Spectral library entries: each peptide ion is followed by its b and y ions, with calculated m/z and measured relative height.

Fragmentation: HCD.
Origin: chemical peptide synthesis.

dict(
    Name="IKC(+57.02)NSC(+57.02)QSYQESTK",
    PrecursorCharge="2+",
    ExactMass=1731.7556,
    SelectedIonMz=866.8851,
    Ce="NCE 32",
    productMz=[147.113, 242.186, 248.160, 335.193, 402.217, 464.235, 592.294, 603.292, 746.296, 755.357, 810.343, 842.389, 891.381, 970.448, 1130.478, 1141.476, 1217.510, 1269.535, 1331.553, 1398.578, 1491.584],
    rel=[17, 34, 26, 51, 28, 27, 29, 9, 18, 24, 100, 46, 9, 28, 31, 6, 34, 7, 41, 9, 90],
    assignment=["y(1)+", "b(2)+", "y(2)+", "y(3)+", "b(3)+", "y(4)+", "y(5)+", "b(5)+", "y(12)++", "y(6)+", "y(13)++", "y(7)+", "b(7)+", "y(8)+", "y(9)+", "b(9)+", "y(10)+", "b(10)+", "y(11)+", "b(11)+", "y(12)+"]
)

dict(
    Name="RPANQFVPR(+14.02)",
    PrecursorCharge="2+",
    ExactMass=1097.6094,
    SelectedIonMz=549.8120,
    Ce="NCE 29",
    productMz=[189.135, 254.161, 284.154, 286.187, 357.688, 385.256, 407.222, 439.241, 471.761, 567.300, 714.368, 774.426, 813.437, 845.463, 910.489, 942.516],
    rel=[29, 3, 5, 13, 11, 3, 11, 4, 23, 22, 26, 9, 100, 11, 27, 80],
    assignment=["y(1)+", "b(2)+", "b(5)++", "y(2)+", "b(6)++", "y(3)+", "b(7)++", "b(4)+", "y(8)++", "b(5)+", "b(6)+", "y(6)+", "b(7)+", "y(7)+", "b(8)+", "y(8)+"]
)

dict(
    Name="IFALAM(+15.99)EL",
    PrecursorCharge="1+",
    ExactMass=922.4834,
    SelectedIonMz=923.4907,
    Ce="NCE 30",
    productMz=[132.102, 261.160, 332.197, 408.180, 445.281, 479.217, 516.318, 592.301, 663.338, 792.396, 810.407],
    rel=[2, 39, 100, 37, 11, 18, 10, 8, 8, 3, 1],
    assignment=["y(1)+", "b(2)+", "b(3)+", "y(3)+", "b(4)+", "y(4)+", "b(5)+", "y(5)+", "y(6)+", "b(7)+", "y(7)+"]
)

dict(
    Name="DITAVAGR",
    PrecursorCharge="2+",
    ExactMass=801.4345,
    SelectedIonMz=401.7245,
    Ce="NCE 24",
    productMz=[175.119, 201.627, 229.118, 232.140, 287.669, 303.178, 330.166, 401.203, 402.246, 473.283, 574.331],
    rel=[2, 1, 22, 3, 5, 15, 6, 2, 46, 29, 100],
    assignment=["y(1)+", "y(4)++", "b(2)+", "y(2)+", "y(6)++", "y(3)+", "b(3)+", "b(4)+", "y(4)+", "y(5)+", "y(6)+"]
)

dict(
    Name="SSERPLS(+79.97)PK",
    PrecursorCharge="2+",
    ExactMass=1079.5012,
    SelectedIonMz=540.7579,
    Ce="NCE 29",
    productMz=[147.113, 175.071, 244.166, 389.205, 411.164, 453.726, 460.215, 497.242, 557.268, 621.301, 670.352, 777.402],
    rel=[15, 9, 100, 8, 9, 3, 32, 5, 2, 14, 24, 2],
    assignment=["y(1)+", "b(2)+", "y(2)+", "y(6)++", "y(3)+", "y(7)++", "b(4)+", "y(8)++", "b(5)+", "y(5)+", "b(6)+", "y(6)+"]
)

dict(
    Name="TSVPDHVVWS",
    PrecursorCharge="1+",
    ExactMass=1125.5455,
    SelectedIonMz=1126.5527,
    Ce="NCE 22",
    productMz=[627.325, 637.294, 736.362, 835.431, 839.405, 938.473, 1021.510],
    rel=[14, 17, 81, 100, 62, 6, 75],
    assignment=["y(5)+", "b(6)+", "b(7)+", "b(8)+", "y(7)+", "y(8)+", "b(9)+"]
)

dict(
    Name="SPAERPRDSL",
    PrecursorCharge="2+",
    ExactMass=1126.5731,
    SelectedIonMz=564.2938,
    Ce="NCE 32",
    productMz=[132.102, 185.092, 256.129, 372.212, 385.172, 397.717, 455.230, 472.251, 498.746, 520.778, 541.273, 587.315],
    rel=[5, 23, 10, 31, 10, 10, 100, 7, 25, 19, 16, 36],
    assignment=["y(1)+", "b(2)+", "b(3)+", "y(6)++", "b(4)+", "b(7)++", "b(8)++", "y(8)++", "b(9)++", "y(9)++", "b(5)+", "y(5)+"]
)

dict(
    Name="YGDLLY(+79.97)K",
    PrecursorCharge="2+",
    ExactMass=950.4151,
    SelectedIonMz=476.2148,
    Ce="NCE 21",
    productMz=[147.113, 221.092, 336.119, 366.172, 390.142, 449.203, 503.227, 562.287, 616.311, 731.338, 788.359, 805.317],
    rel=[6, 44, 45, 3, 29, 10, 61, 7, 37, 70, 100, 3],
    assignment=["y(1)+", "b(2)+", "b(3)+", "y(5)++", "y(2)+", "b(4)+", "y(3)+", "b(5)+", "y(4)+", "y(5)+", "y(6)+", "b(6)+"]
)

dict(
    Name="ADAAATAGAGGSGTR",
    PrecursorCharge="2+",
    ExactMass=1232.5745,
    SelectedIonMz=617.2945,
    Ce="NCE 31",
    productMz=[175.119, 187.071, 258.108, 329.146, 400.183, 417.707, 420.220, 477.242, 501.230, 534.263, 572.267, 605.300, 662.322, 733.359, 834.406, 905.444, 976.481, 1047.518],
    rel=[2, 13, 62, 36, 16, 2, 3, 7, 5, 32, 3, 17, 100, 66, 85, 50, 10, 3],
    assignment=["y(1)+", "b(2)+", "b(3)+", "b(4)+", "b(5)+", "y(10)++", "y(4)+", "y(5)+", "b(6)+", "y(6)+", "b(7)+", "y(7)+", "y(8)+", "y(9)+", "y(10)+", "y(11)+", "y(12)+", "y(13)+"]
)

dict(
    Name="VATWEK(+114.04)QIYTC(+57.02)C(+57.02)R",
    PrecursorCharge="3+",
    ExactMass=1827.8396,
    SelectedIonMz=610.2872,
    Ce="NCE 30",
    productMz=[171.113, 175.119, 272.160, 298.618, 335.150, 380.149, 415.214, 479.243, 495.180, 587.282, 596.228, 621.790, 686.311, 759.291, 779.350, 829.420, 829.874, 865.393, 872.375, 957.479, 1000.434, 1070.563, 1242.572, 1371.614],
    rel=[27, 4, 7, 3, 6, 5, 2, 2, 24, 3, 68, 11, 9, 100, 11, 3, 13, 6, 35, 7, 22, 1, 6, 4],
    assignment=["b(2)+", "y(1)+", "b(3)+", "y(4)++", "y(2)+", "y(5)++", "b(6)++", "b(7)++", "y(3)+", "b(5)+", "y(4)+", "y(8)++", "y(9)++", "y(5)+", "y(10)++", "b(6)+", "y(11)++", "y(12)++", "y(6)+", "b(7)+", "y(7)+", "b(8)+", "y(8)+", "y(9)+"]
)

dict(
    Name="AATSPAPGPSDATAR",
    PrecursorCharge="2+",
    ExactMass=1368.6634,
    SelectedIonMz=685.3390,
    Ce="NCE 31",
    productMz=[143.081, 175.119, 244.129, 331.161, 359.180, 418.241, 428.214, 436.217, 471.736, 499.251, 520.262, 533.268, 563.778, 596.304, 717.353, 774.374, 871.427, 942.464, 1039.517, 1126.549, 1227.596],
    rel=[8, 2, 7, 5, 5, 9, 3, 86, 8, 5, 20, 1, 9, 3, 9, 11, 100, 12, 63, 7, 2],
    assignment=["b(2)+", "y(1)+", "b(3)+", "b(4)+", "y(7)++", "y(4)+", "b(5)+", "y(9)++", "y(10)++", "b(6)+", "y(11)++", "y(5)+", "y(12)++", "b(7)+", "y(7)+", "y(8)+", "y(9)+", "y(10)+", "y(11)+", "y(12)+", "y(13)+"]
)

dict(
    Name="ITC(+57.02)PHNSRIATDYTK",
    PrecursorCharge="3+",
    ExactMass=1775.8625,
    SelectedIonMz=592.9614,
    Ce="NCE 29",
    productMz=[147.113, 215.139, 248.160, 411.224, 526.251, 527.780, 584.801, 627.298, 653.331, 683.830, 698.336, 701.857, 723.324, 765.362, 781.873, 815.886, 832.396, 1054.553, 1168.596],
    rel=[15, 19, 5, 12, 2, 2, 4, 7, 21, 10, 2, 100, 2, 4, 50, 3, 44, 2, 2],
    assignment=["y(1)+", "b(2)+", "y(2)+", "y(3)+", "y(4)+", "y(9)++", "y(10)++", "y(5)+", "y(11)++", "b(12)++", "y(6)+", "y(12)++", "b(6)+", "b(13)++", "y(13)++", "b(14)++", "y(14)++", "y(9)+", "y(10)+"]
)

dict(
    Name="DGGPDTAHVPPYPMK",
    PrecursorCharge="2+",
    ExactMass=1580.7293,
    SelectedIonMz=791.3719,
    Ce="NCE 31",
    productMz=[147.113, 173.056, 230.077, 278.153, 327.130, 375.206, 442.157, 474.215, 520.273, 522.741, 538.269, 543.205, 570.797, 604.273, 614.242, 635.322, 652.799, 676.837, 705.348, 732.375, 733.858, 751.301, 831.443, 850.369, 947.422, 968.502, 1039.539, 1140.587, 1207.538, 1255.614, 1352.667, 1435.631],
    rel=[13, 2, 2, 10, 2, 58, 2, 6, 1, 4, 6, 3, 3, 9, 5, 7, 2, 8, 6, 100, 11, 35, 10, 59, 3, 10, 6, 4, 17, 2, 1, 2],
    assignment=["y(1)+", "b(2)+", "b(3)+", "y(2)+", "b(4)+", "y(3)+", "b(5)+", "b(10)++", "y(9)++", "b(11)++", "y(4)+", "b(6)+", "y(10)++", "b(12)++", "b(7)+", "y(5)+", "b(13)++", "y(12)++", "y(13)++", "y(6)+", "y(14)++", "b(8)+", "y(7)+", "b(9)+", "b(10)+", "y(8)+", "y(9)+", "y(10)+", "b(12)+", "y(11)+", "y(12)+", "b(14)+"]
)

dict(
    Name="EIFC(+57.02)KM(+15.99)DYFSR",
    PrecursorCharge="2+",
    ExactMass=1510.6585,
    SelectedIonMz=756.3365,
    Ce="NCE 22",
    productMz=[175.119, 243.134, 262.151, 390.202, 409.219, 550.233, 561.739, 572.283, 635.273, 678.328, 687.310, 691.815, 825.363, 834.345, 940.390, 962.440, 1103.454, 1122.471, 1250.522, 1269.539],
    rel=[5, 13, 5, 5, 7, 4, 15, 26, 100, 4, 6, 22, 3, 18, 16, 11, 2, 14, 2, 11],
    assignment=["y(1)+", "b(2)+", "y(2)+", "b(3)+", "y(3)+", "b(4)+", "y(8)++", "y(4)+", "y(9)++", "b(5)+", "y(5)+", "y(10)++", "b(6)+", "y(6)+", "b(7)+", "y(7)+", "b(8)+", "y(8)+", "b(9)+", "y(9)+"]
)